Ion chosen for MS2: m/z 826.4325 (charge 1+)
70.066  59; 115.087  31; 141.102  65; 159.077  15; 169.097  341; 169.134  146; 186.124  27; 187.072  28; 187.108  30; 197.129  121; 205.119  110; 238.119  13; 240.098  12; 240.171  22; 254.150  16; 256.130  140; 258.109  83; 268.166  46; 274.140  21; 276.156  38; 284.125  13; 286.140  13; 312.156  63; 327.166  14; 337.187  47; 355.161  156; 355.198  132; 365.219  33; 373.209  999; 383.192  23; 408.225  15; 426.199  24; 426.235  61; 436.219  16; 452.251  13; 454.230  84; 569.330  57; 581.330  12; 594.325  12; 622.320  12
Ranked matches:
1) GEAPVPASV (confident)
Calculated mass: 825.4232 Da
Precursor mass error: +2.4 ppm
Bond coverage: 6 of 8
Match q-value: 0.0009
Protein's organism: Homo sapiens
Precursor neutral mass: 825.425 Da
Identified fragments:
70.066,imm. P
141.102,int AP-CO
159.077,a2
169.097,int AP
169.134,int PV-CO
187.072,b2
187.108,y2-H2O
197.129,int PV
205.119,y2
238.119,int PAS-H2O
256.130,int PAS
258.109,b3
268.166,int APV
276.156,y3
327.166,a4
355.161,b4
355.198,y4-H2O
365.219,int APVP
373.209,y4
426.235,a5
436.219,b5-H2O
452.251,int PVPAS
454.230,b5
569.330,y6
594.325,a7
622.320,b7

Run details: In terms of species, the sample is from Homo sapiens. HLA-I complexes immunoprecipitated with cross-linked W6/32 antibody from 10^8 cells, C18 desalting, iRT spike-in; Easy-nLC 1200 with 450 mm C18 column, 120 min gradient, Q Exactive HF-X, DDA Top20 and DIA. Experimental condition: strain: HAP1; material: cultured cells; extract: HLA class I immunopeptides (W6/32 immunoprecipitation). Which protease was used? None; the peptides were measured undigested. The fragments were produced by HCD.